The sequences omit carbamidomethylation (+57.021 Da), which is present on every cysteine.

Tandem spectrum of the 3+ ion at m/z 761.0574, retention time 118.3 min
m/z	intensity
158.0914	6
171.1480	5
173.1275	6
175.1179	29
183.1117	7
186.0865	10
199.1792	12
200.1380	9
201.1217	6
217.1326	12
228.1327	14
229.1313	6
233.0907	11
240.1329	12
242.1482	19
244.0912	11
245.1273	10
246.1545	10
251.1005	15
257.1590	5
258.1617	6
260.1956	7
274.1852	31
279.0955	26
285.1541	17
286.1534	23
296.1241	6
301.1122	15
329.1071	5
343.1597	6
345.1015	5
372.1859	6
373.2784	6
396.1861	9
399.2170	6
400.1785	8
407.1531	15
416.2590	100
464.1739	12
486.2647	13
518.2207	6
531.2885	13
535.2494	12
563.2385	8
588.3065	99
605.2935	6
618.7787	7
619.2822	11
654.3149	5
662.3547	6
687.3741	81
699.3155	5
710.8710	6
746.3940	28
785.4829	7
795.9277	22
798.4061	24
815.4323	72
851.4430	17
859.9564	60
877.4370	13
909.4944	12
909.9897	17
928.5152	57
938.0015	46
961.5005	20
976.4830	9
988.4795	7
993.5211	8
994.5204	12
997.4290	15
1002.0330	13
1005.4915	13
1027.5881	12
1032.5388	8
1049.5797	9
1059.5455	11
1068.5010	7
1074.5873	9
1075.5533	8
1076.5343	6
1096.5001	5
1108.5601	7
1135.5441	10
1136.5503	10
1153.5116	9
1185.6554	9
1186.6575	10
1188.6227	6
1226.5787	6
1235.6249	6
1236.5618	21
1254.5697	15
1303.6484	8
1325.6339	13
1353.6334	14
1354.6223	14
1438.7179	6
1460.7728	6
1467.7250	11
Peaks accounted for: none made
Ranking: no confident match

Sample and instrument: Digest: trypsin. Instrument: Q Exactive.